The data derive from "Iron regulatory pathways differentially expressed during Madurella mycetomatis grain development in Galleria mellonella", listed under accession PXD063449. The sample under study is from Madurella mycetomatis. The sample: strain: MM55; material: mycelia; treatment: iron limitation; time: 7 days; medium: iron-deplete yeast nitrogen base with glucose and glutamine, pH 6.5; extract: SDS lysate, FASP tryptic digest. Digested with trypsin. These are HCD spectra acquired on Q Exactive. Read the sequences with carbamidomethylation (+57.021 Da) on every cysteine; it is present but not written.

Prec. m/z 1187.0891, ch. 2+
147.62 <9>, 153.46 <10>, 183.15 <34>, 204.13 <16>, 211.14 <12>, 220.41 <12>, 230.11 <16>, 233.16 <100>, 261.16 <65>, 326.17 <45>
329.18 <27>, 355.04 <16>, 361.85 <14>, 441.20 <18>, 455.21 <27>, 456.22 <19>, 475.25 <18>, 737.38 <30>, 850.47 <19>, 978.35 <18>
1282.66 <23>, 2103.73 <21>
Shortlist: {"FLVDPIDEYAMTQLKEFEGK": "90%"}
PTMs: none | Elemental formula: C109H165N23O34S | Monoisotopic mass: 2372.1610 Da | Mass error: +1.1 ppm | Share of listed intensity explained: 70% | Protein's organism: Madurella mycetomatis | Neutral mass: 2372.164 Da | Peptide ends: one end was not made by the enzyme | Stretches of unproven order: F1-L2, V3-D4, P5-Q13, K15-E18, G19-K20
Annotation: 204.13 [y2]; 737.38 [y6]; 850.47 [y7]; 261.16 [b2]; 475.25 [b4]; 233.16 [a2]; 183.15 [int(PI-CO)]; 211.14 [int(PI)]; 230.11 [int(TQ)]; 326.17 [int(DPI)]; 441.20 [int(DPID)]; 455.21 [int(PIDE)]